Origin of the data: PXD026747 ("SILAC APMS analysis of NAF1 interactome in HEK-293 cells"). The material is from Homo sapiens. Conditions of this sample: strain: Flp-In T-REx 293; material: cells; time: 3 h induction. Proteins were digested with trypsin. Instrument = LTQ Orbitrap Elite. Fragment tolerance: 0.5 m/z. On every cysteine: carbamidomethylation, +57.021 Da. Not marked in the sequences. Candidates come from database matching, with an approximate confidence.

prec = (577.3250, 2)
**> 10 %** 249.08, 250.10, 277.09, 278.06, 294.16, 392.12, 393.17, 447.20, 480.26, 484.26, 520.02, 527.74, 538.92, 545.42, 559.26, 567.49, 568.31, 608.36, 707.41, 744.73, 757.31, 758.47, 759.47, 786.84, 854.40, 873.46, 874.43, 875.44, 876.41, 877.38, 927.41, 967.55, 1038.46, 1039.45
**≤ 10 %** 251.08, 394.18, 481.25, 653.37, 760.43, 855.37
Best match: VSIM(+15.99)VSVDGVK(+4.03) (confident, 99%)
Modified residues: oxidation on M4 and a SILAC label on K11
Elemental formula: C49H84[2H]4N12O17S
Precursor error: -0.7 ppm
Explained intensity: 22%
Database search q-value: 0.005
Protein match: Carboxyl-terminal PDZ ligand of neuronal nitric oxide synthase protein (NOS1AP, O75052)
Protein positions: 72-82
Organism: Homo sapiens
Order taken from the database: S6-K11
Annotated peaks: 447.20 [b_4], 484.26 [y_9 2+], 527.74 [y_10 2+], 608.36 [y_6], 707.41 [y_7], 854.40 [y_8], 855.37 [y_8 M+1], 967.55 [y_9]